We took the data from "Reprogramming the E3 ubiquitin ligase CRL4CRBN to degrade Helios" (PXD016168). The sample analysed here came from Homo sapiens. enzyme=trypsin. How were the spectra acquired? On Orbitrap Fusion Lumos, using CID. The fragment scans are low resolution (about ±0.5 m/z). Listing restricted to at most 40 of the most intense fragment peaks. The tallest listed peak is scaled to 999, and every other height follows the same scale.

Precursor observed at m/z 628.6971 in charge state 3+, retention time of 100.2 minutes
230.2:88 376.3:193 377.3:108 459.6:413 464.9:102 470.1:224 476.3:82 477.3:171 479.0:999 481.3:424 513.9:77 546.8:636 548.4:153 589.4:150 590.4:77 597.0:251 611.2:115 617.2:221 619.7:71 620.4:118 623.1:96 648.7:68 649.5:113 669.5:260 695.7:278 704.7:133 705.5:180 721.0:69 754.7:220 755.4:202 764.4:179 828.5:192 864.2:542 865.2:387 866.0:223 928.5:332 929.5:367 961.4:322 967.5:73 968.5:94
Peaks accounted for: 376.3 y1 +K[TMT6plex]; 459.6 y6++; 669.5 y10++; 704.7 y11++ +A; 476.3 b2 +[TMT6plex]-FV; 967.5 b7; 620.4 b10++ +GQS; 755.4 b12++ +LR; 623.1 prec-H2O+++
Peptide: [TMT6plex]-FVAFSGEGQSLRK[TMT6plex] 90%
Chemical formula: C80[13C]8H140N20[15N]2O23
Theoretical neutral mass: 1883.0671 Da
Precursor mass error: +1.3 ppm
Matched intensity: 17%
Bonds covered: 5 of 12
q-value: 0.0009
Protein match: Ubiquitin recognition factor in ER-associated degradation protein 1 (UFD1, Q92890)
Protein positions: 290-302
Organism: Homo sapiens
Observed mass: 1883.069 Da
Order taken from the database: F1-V2, F4-E7, G8-S10, L11-R12